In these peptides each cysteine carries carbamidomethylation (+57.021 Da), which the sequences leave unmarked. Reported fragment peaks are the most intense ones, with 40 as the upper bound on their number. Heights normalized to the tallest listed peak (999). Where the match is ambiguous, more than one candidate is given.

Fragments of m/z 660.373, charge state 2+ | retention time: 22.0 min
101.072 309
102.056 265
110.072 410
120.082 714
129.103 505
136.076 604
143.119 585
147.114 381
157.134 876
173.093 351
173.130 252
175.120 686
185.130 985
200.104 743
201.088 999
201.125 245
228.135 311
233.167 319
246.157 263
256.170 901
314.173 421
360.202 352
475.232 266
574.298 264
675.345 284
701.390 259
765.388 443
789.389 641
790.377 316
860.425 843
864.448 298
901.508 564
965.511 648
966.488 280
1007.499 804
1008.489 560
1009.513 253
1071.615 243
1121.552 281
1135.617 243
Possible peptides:
- AIAVTVQE[Methyl]M[Oxidation]VTK, 0.85
Formula: C57H102N14O19S | Explained intensity: 35% | Bond coverage: 6 of 11 | Protein's organism: Homo sapiens | Neutral mass: 1318.731 Da
Explained peaks: imm. Q 101.072, y1-H2O 129.103, y1 147.114, a2 157.134, b2 185.130, b3 256.170, y6-CH4SO 701.390, y6 765.388, y7 864.448, y8-CH4SO 901.508, y8 965.511, y10-CH4SO 1071.615, y10 1135.617

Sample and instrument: The material is from Homo sapiens. Experimental condition: material: kidney biopsy, formalin-fixed paraffin-embedded; clinical group: focal segmental glomerulosclerosis (children). enzyme=trypsin. Spectra were acquired by HCD fragmentation; the instrument was Q Exactive HF.